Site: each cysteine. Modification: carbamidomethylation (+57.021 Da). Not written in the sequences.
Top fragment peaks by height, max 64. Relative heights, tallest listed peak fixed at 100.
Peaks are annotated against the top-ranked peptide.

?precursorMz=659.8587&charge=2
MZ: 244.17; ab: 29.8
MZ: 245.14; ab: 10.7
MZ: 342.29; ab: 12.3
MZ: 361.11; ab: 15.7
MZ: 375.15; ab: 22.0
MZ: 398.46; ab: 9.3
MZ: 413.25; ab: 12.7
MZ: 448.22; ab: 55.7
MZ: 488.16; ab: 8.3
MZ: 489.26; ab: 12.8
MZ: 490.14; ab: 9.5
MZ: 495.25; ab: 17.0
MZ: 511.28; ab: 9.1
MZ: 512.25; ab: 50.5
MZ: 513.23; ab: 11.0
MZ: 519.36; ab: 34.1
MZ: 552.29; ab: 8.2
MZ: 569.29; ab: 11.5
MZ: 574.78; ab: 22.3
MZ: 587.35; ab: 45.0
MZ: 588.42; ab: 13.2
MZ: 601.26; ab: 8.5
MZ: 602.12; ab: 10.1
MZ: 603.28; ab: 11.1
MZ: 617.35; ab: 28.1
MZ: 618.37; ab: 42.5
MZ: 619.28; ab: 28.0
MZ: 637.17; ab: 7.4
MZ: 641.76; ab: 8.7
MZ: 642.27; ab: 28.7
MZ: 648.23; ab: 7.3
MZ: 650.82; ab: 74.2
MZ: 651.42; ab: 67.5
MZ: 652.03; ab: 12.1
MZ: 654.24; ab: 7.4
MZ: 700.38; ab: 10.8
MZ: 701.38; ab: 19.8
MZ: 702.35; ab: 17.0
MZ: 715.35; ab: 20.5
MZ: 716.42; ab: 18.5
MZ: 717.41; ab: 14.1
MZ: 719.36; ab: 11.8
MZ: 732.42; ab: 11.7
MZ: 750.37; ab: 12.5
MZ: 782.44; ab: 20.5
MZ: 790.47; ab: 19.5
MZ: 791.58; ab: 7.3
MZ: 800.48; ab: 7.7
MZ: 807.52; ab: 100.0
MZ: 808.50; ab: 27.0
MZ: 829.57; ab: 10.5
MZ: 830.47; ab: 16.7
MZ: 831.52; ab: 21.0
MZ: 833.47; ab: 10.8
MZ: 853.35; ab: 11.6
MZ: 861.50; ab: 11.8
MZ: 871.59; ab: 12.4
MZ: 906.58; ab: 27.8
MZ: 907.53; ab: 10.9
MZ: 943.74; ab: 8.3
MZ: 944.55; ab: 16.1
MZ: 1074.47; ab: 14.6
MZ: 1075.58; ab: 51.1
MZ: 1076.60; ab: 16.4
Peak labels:
b4: 413.25
b5-NH3: 495.25
b5: 512.25
b5 13C: 513.23
b6-NH3: 552.29
b6: 569.29
y5: 587.35
y5 13C: 588.42
precursor-H2O 2+: 650.82
b7-NH3: 715.35
b7: 732.42
y6: 750.37
y7-NH3: 790.47
y7-NH3 13C: 791.58
y7: 807.52
y7 13C: 808.50
b8: 829.57
y8: 906.58
y8 13C: 907.53
Peptide call: VANQVGYPVMLK
Probability: 99%
Modifications: none
Chemical formula: C60H99N15O16S
Precursor mass error: -6.6 ppm
Bonds covered: 5 of 11
Precursor neutral mass: 1317.703 Da
Residues the ladder does not order: V1-Q4, V9-K12

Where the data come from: The biological source of the sample is Prymnesium parvum. Sample details: strain: 12B1; material: lyophilized cell pellet; extract: tryptic peptides (urea/SDS lysate). Enzymatic digestion was performed using trypsin. Fragmentation: CID; instrument: Orbitrap Fusion. Low-resolution MS/MS; allow 0.5 m/z on fragment masses.